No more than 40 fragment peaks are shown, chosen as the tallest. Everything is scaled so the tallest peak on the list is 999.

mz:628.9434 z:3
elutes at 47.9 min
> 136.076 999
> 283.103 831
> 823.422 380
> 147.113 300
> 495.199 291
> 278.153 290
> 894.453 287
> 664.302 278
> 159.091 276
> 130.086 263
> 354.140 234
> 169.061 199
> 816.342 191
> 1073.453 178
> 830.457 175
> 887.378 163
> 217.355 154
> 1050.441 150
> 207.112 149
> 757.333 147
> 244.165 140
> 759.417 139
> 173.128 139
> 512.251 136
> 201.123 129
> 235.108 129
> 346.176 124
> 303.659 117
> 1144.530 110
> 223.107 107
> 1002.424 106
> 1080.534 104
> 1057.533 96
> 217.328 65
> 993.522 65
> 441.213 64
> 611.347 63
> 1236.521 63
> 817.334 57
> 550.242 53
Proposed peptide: EGNAWIDRSDNDAYMK, high, 90%
Precursor error: -1.3 ppm | Intensity explained: 55% | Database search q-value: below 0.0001 | Residues the ladder does not order: E1-A4, I6-D7, R8-D12
Peak annotations: 130.09: y1-17, 136.08: Imm-Y, 147.11: y1, 159.09: Imm-W, 169.06: b2-18, 207.11: internal AY-28, 235.11: internal AY, 278.15: y2, 283.10: b3-18, 354.14: b4-18, 441.21: y3, 512.25: y4, 550.24: y9^2, 664.30: y11^2, 757.33: y12^2

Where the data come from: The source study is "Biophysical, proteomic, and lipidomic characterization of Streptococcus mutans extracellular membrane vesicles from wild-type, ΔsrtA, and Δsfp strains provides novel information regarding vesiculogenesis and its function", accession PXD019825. Biological source: Streptococcus mutans serotype C. Bligh and Dyer protein extraction, trypsin/Lys-C digestion, nanoLC on C18 with a 260 min gradient, Q Exactive HF Orbitrap, label-free, data-dependent acquisition. Experimental condition: material: cytoplasmic membrane; medium: Terleckyj defined medium; genotype: wild type. Digestion protease: trypsin. Measured on Q Exactive HF.